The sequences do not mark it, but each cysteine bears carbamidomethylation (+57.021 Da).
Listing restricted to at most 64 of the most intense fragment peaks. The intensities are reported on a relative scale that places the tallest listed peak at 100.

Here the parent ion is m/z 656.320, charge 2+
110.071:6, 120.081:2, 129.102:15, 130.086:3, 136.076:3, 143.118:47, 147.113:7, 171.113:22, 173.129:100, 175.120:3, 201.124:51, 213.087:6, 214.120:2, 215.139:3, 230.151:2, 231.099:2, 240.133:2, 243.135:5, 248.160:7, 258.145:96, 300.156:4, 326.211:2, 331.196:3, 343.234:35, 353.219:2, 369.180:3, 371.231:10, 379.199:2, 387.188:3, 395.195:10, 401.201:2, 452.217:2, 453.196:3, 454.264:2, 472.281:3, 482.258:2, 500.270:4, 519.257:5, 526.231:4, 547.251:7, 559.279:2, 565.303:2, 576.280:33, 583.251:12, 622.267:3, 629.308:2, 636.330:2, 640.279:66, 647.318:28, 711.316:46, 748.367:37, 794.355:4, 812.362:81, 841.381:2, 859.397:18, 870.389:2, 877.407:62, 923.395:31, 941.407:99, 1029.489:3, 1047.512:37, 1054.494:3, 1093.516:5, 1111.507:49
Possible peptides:
1) SLGIETAGGMM(ox)TK (75%)
2) SLGIETAGGM(ox)MTK (25%)
The site of the modification is ambiguous.
Protein: Heat shock protein 70 (SMACR_08900, A0A8S8ZGZ7)
Measured neutral mass: 1310.625 Da
Ion assignments, assuming the first: 147.113 -> y1; 248.160 -> y2; 395.195 -> y3; 526.231 -> y4; 583.251 -> y5; 640.279 -> y6; 711.316 -> y7; 812.362 -> y8; 941.407 -> y9; 1054.494 -> y10; 1111.507 -> y11; 201.124 -> b2; 258.145 -> b3; 371.231 -> b4; 500.270 -> b5; 129.102 -> y1-H2O; 130.086 -> y1-NH3; 331.196 -> y3-CH4SO; 519.257 -> y5-CH4SO; 576.280 -> y6-CH4SO; 622.267 -> y6-H2O; 748.367 -> y8-CH4SO; 794.355 -> y8-H2O; 877.407 -> y9-CH4SO; 923.395 -> y9-H2O; 1047.512 -> y11-CH4SO; 547.251 -> y11-H2O++; 240.133 -> b3-H2O; 353.219 -> b4-H2O; 482.258 -> b5-H2O; 173.129 -> a2; 230.151 -> a3; 343.234 -> a4; 647.318 -> precursor-H2O++; 143.118 -> internal LG-CO; 171.113 -> internal LG; 213.087 -> internal ET-H2O; 215.139 -> internal IE-CO; 231.099 -> internal ET; 243.135 -> internal IE; 300.156 -> internal GIE; 401.201 -> internal GIET

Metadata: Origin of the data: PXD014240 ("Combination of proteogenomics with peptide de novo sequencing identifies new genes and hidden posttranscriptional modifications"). organism=Sordaria macrospora. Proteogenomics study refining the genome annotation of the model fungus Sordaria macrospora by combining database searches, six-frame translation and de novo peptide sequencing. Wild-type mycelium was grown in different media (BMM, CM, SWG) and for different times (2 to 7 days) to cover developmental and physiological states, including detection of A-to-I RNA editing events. Recorded for this sample: strain: R19027 (wild type); genotype: wild type; genome: PRJNA391581; material: mycelium; time: 7 days; medium: BMM liquid medium; method: trypsin digestion, pH 8. Proteolysis: trypsin.